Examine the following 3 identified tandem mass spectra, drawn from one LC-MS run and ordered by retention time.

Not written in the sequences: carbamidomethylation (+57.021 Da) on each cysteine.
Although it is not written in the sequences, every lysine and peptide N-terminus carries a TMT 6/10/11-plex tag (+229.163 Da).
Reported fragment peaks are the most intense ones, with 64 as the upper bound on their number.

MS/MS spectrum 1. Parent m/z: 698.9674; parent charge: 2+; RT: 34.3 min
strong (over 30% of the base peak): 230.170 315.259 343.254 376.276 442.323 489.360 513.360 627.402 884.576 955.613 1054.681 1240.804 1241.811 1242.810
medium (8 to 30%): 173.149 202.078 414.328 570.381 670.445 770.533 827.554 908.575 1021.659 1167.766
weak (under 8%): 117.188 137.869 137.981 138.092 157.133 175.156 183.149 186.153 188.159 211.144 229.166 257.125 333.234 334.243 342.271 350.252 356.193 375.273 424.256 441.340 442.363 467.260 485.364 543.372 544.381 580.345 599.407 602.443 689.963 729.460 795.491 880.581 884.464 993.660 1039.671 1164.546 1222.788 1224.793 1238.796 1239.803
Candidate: LVAGGAPILK [secure, 98%]
Precursor error: -1.2 ppm | Order taken from the database: A6-P7
Marked peaks: tag ion (230.170) | b1 (343.254) | b2 (442.323) | y8 (955.613) | y1 (376.276) | y9 (1054.681) | y7 (884.576) | a1 (315.259) | y2 (489.360) | b5 (627.402) | b3 (513.360) | b8 (908.575) | b9 (1021.659) | b4 (570.381) | y6 (827.554) | a2 (414.328) | y5 (770.533) | b7 (795.491) | a8 (880.581) | p-H2O++ (689.963) | a3 (485.364) | y3 (602.443) | int. PI (211.144) | int. PI-CO (183.149) | a5 (599.407) | int. AGGA (257.125) | a9 (993.660)

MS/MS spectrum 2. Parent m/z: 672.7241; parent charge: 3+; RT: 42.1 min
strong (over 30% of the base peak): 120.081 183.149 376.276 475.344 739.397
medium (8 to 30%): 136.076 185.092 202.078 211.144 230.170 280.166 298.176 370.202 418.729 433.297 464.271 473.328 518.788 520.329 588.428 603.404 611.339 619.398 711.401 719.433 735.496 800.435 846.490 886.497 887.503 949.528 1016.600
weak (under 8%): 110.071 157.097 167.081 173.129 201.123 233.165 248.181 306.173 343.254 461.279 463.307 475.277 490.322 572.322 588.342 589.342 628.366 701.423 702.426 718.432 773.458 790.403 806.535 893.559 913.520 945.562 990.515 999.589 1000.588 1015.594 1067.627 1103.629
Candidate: SFFQPISSSAFIVK [secure, 99%]
Precursor error: +0.4 ppm | Order taken from the database: S1-F2, P5-I6
Marked peaks: b4 (739.397) | y2 (475.344) | y1 (376.276) | imm F (120.081) | int. PI-CO (183.149) | tag ion (230.170) | y3 (588.428) | y4 (735.496) | b3 (611.339) | b2 (464.271) | int. PIS (298.176) | int. PI (211.144) | a4 (711.401) | int. PIS-H2O (280.166) | b6 (949.528) | y8 (1067.627) | int. IS (201.123) | y5 (806.535) | int. IS-CO (173.129) | y6 (893.559)

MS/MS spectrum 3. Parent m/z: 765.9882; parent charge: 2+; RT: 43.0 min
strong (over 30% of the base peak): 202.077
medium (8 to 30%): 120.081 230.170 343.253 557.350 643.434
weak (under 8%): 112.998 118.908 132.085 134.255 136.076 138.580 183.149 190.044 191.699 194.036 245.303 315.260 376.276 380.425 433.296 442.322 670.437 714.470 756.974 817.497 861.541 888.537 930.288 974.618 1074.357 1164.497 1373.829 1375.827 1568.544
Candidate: IVDLFAPIGK [secure, 98%]
Precursor error: +2.1 ppm | Order taken from the database: P7-I8
Marked peaks: tag ion (230.170) | y4 (643.434) | b3 (557.350) | b1 (343.253) | imm F (120.081) | b4 (670.437) | y5 (714.470) | y2 (433.296) | b5 (817.497) | y1 (376.276) | b2 (442.322) | a1 (315.260) | y6 (861.541) | b6 (888.537) | y7 (974.618) | p-H2O++ (756.974)

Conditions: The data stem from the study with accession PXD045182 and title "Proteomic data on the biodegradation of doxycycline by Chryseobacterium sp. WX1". The sample derives from Chryseobacterium sp. P567. Proteolytic enzyme: trypsin. Instrument: Orbitrap Exploris 480 (fragmentation by HCD).